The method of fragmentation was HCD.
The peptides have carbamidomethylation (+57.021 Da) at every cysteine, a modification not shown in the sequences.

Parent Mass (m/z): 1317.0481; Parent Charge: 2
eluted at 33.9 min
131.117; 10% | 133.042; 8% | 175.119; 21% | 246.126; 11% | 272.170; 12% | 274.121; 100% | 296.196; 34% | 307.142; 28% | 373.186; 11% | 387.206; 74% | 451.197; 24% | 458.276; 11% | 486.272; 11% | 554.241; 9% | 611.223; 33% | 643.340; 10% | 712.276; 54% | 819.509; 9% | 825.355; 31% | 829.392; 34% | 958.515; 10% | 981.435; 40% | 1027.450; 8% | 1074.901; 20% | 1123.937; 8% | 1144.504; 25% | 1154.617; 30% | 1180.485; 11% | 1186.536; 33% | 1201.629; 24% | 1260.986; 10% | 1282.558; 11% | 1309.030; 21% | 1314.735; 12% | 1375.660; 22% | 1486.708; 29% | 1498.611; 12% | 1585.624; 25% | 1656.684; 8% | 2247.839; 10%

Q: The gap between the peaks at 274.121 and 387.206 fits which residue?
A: Gap: 113.085 | Match: leucine or isoleucine (L/I) | Residue mass: 113.084

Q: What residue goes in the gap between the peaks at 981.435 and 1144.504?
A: Taking the difference yields 163.069, in agreement with tyrosine (Y), residue mass 163.063.

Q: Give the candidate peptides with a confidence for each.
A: LCLVCSDEASGCHYGVLTCGSCK
How sure: 99%

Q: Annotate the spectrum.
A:
307.142 y2
451.197 y4
611.223 y5
712.276 y6
825.355 y7
981.435 y9
1144.504 y10
1498.611 y13
1585.624 y14
1656.684 y15
1123.937 y20++
1180.485 y21++
274.121 b2
387.206 b3
486.272 b4
246.126 a2
458.276 a4
373.186 internal-CLV
133.042 imm(C(cam))